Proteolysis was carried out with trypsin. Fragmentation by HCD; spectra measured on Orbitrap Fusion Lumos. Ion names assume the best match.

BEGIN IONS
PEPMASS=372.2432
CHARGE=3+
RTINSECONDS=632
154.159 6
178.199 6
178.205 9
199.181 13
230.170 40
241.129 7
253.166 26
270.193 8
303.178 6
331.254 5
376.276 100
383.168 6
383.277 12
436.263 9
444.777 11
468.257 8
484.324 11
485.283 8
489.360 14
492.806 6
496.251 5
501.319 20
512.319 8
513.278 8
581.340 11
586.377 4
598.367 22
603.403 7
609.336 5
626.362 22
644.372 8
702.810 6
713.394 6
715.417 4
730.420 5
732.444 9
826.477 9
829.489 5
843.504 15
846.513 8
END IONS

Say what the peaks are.
376.276: y1
489.360: y2
603.403: y3
732.444: y4
444.777: y5++
501.319: y6++
383.277: b3
512.319: b4
626.362: b5
586.377: y3-NH3
715.417: y4-NH3
436.263: y5-NH3++
492.806: y6-NH3++
609.336: b5-NH3
199.181: a2
484.324: a4
598.367: a5
270.193: internal-LR
513.278: internal-LREN
230.170: intact tag

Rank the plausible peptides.
  LLRENLK[TMT6plex] (secure)

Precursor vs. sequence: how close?
The computed m/z is 372.2430; the error is therefore +0.4 ppm.